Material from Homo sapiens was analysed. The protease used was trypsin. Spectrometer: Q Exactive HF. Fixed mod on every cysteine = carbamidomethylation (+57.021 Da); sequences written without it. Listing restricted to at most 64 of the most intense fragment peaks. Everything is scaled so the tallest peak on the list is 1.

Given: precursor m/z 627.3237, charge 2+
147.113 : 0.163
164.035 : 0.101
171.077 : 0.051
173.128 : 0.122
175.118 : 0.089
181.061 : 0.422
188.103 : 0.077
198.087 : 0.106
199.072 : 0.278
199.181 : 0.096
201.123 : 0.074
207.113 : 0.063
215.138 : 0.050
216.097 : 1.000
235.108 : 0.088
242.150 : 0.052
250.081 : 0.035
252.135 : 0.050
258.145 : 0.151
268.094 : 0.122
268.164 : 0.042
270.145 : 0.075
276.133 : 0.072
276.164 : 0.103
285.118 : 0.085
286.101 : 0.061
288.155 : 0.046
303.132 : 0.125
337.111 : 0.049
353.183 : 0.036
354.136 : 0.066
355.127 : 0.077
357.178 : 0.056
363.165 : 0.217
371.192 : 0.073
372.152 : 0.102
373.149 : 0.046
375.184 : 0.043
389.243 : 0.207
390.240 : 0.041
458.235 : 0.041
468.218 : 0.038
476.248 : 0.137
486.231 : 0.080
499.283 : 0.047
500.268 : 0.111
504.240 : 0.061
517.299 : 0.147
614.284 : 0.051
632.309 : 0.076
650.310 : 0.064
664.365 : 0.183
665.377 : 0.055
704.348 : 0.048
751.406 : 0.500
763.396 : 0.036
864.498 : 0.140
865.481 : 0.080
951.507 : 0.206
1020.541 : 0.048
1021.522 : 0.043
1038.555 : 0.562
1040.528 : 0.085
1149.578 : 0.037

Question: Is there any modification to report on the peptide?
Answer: No modifications to list.

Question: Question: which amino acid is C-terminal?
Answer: Lysine (K).

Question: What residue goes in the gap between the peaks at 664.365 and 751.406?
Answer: Taking the difference yields 87.041, in agreement with serine (S), residue mass 87.032.

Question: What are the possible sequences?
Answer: SQSSISFQIEK (confidence 99%)

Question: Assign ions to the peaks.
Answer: {"y1": 147.113, "int SI-28": 173.128, "a2": 188.103, "b2-18": 198.087, "b2-17": 199.072, "int SI": 201.123, "int SF-28": 207.113, "b2": 216.097, "int SF": 235.108, "int QI": 242.150, "y2-18": 258.145, "int SSI-18": 270.145, "int FQ": 276.133, "b3-18": 285.118, "b3-17": 286.101, "int SSI": 288.155, "b3": 303.132, "int QIE-18": 353.183, "int SFQ": 363.165, "int QIE": 371.192, "b4-18": 372.152, "y3": 389.243, "y4-18": 499.283, "y4-17": 500.268, "y4": 517.299, "y5": 664.365, "y6": 751.406, "y7": 864.498, "y8": 951.507, "y9-18": 1020.541, "y9-17": 1021.522, "y9": 1038.555, "y10-17": 1149.578}

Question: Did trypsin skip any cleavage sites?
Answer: No missed sites.